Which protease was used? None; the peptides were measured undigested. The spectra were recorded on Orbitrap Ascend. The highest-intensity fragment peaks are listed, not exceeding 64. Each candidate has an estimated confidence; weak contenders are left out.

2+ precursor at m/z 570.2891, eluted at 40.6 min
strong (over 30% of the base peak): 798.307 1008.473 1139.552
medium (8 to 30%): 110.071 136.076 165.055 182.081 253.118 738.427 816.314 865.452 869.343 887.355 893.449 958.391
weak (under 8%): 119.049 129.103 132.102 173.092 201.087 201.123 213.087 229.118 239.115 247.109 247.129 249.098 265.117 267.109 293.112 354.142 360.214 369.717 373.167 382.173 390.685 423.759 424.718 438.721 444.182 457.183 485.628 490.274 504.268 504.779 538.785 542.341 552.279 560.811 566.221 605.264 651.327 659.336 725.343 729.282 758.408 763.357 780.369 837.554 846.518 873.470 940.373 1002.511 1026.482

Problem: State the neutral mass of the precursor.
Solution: 1138.564 Da = 2 × (m/z − 1.00728).

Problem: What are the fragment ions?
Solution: 132.102 is y1 +L, 247.129 is y2 +D, 360.214 is y3 +L, 873.470 is y7, 1002.511 is y8 +E, 267.109 is b2 +HE, 651.327 is b5 +KQQ, 780.369 is b6 +E, 390.685 is b6++, 893.449 is b7 +L, 1008.473 is b8 +D, 229.118 is y2-H2O, 249.098 is b2-H2O, 382.173 is b6-NH3++, 239.115 is a2, 865.452 is a7, 110.071 is immonium H

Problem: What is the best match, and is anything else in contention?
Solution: HEKQQELDL, high

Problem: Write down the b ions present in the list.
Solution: b2, b5, b6, b7 and b8.

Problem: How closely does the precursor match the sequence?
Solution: Calc. m/z 570.2882, error +1.6 ppm.

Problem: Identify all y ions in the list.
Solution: y1, y2, y3, y7 and y8.

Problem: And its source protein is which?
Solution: Triple functional domain protein (TRIO, O75962), residues 886 to 894.